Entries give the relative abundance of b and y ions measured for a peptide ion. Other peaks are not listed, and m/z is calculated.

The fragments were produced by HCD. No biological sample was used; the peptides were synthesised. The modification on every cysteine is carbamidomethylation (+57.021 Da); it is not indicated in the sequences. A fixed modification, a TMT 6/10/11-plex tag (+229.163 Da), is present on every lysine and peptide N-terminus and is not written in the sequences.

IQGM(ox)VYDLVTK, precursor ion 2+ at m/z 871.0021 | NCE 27
{1398.750, 15} (y10+);{1365.729, 6} (b10+);{1270.691, 8} (y9+);{1264.681, 11} (b9+);{1165.612, 12} (b8+);{1066.635, 14} (y7+);
{1052.528, 45} (b7+);{967.566, 31} (y6+);{937.501, 10} (b6+);{804.503, 26} (y5+);{774.438, 18} (b5+);{699.879, 5} (y10++);
{689.476, 100} (y4+);{675.370, 14} (b4+);{576.392, 26} (y3+);{528.334, 13} (b3+);{477.323, 77} (y2+);{471.313, 51} (b2+);
{376.276, 56} (y1+);{343.254, 86} (b1+)

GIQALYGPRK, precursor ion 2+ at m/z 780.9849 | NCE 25
{1185.694, 31} (b9+);{1161.694, 55} (y8+);{1033.636, 37} (y7+);{962.598, 29} (y6+);{875.519, 67} (b6+);{849.514, 67} (y5+);
{712.456, 51} (b5+);{686.451, 43} (y4+);{599.371, 58} (b4+);{593.351, 37} (b9++);{528.334, 41} (b3+);{400.276, 42} (b2+);
{376.276, 100} (y1+);{287.192, 38} (b1+)

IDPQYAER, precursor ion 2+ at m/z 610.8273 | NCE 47
{846.456, 3} (b5+);{763.373, 73} (y6+);{683.393, 21} (b4+);{666.321, 2} (y5+);{555.334, 6} (b3+);{538.262, 7} (y4+);
{458.281, 100} (b2+);{375.199, 7} (y3+);{343.254, 28} (b1+);{304.162, 8} (y2+);{175.119, 98} (y1+)

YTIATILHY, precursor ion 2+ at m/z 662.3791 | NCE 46
{1005.618, 1} (b7+);{892.534, 4} (b6+);{779.450, 61} (b5+);{678.402, 100} (b4+);{607.365, 64} (b3+);{494.281, 66} (b2+);
{432.224, 1} (y3+);{393.234, 32} (b1+);{319.140, 24} (y2+);{182.081, 2} (y1+)

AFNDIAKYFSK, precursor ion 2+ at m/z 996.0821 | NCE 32
{1690.957, 12} (y10+);{1615.888, 7} (b10+);{1543.888, 15} (y9+);{1528.856, 14} (b9+);{1429.846, 7} (y8+);{1381.788, 17} (b8+);
{1314.819, 59} (y7+);{1218.725, 36} (b7+);{1201.734, 32} (y6+);{1130.697, 22} (y5+);{861.467, 19} (b6+);{845.982, 28} (y10++);
{808.448, 22} (b10++);{790.430, 26} (b5+);{773.440, 36} (y4+);{772.448, 11} (y9++);{764.932, 16} (b9++);{715.426, 7} (y8++);
{691.398, 9} (b8++);{677.346, 100} (b4+);{657.913, 82} (y7++);{610.376, 31} (y3+);{609.866, 8} (b7++);{601.371, 9} (y6++);
{565.852, 6} (y5++);{562.319, 11} (b3+);{463.308, 29} (y2+);{448.276, 19} (b2+);{376.276, 26} (y1+);{301.207, 28} (b1+)